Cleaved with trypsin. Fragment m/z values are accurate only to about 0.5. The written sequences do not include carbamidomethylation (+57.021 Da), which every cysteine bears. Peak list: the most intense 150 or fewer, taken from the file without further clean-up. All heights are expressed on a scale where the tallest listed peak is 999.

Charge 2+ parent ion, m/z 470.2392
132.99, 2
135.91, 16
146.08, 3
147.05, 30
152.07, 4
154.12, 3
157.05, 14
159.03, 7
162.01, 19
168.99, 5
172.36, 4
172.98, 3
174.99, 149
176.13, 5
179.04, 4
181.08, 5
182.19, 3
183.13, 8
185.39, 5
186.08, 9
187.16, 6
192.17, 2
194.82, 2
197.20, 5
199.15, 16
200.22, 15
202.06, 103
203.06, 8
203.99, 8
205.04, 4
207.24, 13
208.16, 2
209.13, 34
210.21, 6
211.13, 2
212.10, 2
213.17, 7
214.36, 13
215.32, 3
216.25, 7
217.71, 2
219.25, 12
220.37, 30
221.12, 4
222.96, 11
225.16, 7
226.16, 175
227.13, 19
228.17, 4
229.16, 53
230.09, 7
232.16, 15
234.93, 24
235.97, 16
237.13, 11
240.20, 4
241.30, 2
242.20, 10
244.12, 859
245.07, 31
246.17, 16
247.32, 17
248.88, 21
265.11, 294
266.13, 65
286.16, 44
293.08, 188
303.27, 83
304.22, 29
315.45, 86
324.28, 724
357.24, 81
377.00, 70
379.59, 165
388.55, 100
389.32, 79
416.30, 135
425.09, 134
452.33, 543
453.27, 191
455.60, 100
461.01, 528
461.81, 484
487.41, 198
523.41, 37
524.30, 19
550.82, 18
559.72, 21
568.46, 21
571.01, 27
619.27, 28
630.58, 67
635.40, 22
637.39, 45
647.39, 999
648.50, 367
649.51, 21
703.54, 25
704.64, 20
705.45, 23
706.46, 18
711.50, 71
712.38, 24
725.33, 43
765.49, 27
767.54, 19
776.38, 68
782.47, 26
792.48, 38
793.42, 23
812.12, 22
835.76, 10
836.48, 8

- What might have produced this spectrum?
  {"YECALKR": "high"}

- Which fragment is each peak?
  y1 at 174.99 | y4++ at 244.12 | a2 at 265.11 | y2-NH3 at 286.16 | b2 at 293.08 | y2 at 303.27 | y5++ at 324.28 | y3 at 416.30 | a3 at 425.09 | prec-H2O++ at 461.01 | y4 at 487.41 | b5-H2O at 619.27 | b5 at 637.39 | y5 at 647.39 | y5 13C at 648.50 | b6 at 765.49 | y6 at 776.38

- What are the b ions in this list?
  b2, b5 and b6.

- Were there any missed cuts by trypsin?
  Yes: after K6 (1 in all).

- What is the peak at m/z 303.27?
  At m/z 303.27: y2, corresponding to the last 2 residues (KR), charge 1+.

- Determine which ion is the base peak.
  m/z 647.39 represents y5, namely the last 5 residues (CALKR), charge 1+.